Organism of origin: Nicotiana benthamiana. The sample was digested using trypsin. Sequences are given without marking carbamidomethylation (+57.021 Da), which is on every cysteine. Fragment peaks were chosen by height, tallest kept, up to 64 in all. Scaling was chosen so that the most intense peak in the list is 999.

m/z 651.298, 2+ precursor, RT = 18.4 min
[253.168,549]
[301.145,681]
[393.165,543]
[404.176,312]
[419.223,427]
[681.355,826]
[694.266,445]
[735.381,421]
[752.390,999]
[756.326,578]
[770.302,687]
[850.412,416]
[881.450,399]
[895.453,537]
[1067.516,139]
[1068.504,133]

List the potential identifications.
SM[+15.9949]WEAYVSANK, probability 99%

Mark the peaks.
393.165 a3
419.223 y4
681.355 y6
752.390 y7
1067.516 y9

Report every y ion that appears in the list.
y4, y6, y7 and y9.